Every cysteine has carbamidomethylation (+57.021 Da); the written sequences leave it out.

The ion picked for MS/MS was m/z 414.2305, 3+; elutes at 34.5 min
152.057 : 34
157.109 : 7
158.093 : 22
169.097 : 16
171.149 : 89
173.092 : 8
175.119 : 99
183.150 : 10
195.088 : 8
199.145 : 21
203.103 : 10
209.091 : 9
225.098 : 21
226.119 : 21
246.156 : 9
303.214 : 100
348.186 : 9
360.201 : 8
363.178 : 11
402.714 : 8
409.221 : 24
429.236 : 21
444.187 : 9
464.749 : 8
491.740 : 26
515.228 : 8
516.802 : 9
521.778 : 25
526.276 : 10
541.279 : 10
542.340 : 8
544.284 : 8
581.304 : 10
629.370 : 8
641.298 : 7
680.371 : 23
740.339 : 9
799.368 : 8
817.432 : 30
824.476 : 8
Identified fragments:
175.119 → y1
303.214 → y2
581.304 → y4
680.371 → y5
817.432 → y6
409.221 → y6++
521.778 → y8++
348.186 → y8+++
199.145 → b2
157.109 → y1-H2O
158.093 → y1-NH3
544.284 → b5-NH3
171.149 → a2
226.119 → internal-PQ
363.178 → internal-PQH
515.228 → internal-HVYD
740.339 → internal-PQHVYD
Potential peptides:
#1 VVPQHVYDKR, probability 0.99
Elemental formula: C56H89N17O15
Calculated mass: 1239.6724 Da
Error: -2.2 ppm
Share of listed intensity explained: 65%
Backbone bonds with an ion: 6 of 9
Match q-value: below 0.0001
From protein: Sporulation related protein (SPO2925, Q5LPC3)
Neutral mass: 1239.670 Da
Residues whose order the peaks leave open: P3-Q4, Y7-D8

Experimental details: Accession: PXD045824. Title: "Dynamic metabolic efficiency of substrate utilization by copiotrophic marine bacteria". The study covers Alteromonas macleodii and Ruegeria pomeroyi DSS-3. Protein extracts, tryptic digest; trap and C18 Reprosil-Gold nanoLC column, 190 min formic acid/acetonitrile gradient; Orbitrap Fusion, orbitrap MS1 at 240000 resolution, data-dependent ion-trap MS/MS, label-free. The sample: strain: DSS-3; material: cells; medium: glucose + acetate. Proteins were digested with trypsin. Data were collected on Orbitrap Fusion.